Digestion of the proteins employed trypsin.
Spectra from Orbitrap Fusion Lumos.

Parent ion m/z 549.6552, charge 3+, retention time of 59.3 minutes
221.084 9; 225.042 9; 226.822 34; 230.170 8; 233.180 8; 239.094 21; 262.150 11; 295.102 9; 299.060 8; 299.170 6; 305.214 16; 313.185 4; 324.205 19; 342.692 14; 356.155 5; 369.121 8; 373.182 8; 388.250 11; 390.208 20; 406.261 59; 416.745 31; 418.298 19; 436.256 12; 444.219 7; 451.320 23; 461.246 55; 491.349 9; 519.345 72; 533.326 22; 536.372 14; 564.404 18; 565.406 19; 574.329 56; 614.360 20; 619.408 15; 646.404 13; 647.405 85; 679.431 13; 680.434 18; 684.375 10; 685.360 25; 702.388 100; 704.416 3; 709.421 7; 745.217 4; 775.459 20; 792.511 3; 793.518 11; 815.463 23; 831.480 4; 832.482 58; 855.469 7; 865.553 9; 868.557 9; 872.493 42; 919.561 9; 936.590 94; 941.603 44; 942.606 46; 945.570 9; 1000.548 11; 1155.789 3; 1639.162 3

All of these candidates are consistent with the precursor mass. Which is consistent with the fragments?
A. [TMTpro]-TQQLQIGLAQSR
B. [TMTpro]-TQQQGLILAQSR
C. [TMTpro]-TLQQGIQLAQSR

Result: C, [TMTpro]-TLQQGIQLAQSR. Matched ions (b and y): 7 for A, 5 for B and 13 for C.

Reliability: 0.99
Annotated peaks: 702.39 y6, 647.41 b3, 519.35 b2, 406.26 b1, 832.48 b5, 574.33 y5, 461.25 y4, 872.49 y8, 685.36 y6-NH3, 775.46 b4, 390.21 y3, 305.21 intact tag, 619.41 a3, 342.69 y6-H2O++, 262.15 y2, 1000.55 y9, 684.38 y6-H2O, 945.57 b6, 491.35 a2, 373.18 y3-NH3, 444.22 y4-NH3, 855.47 y8-NH3, 299.17 internal-QGI, 313.19 internal-QLA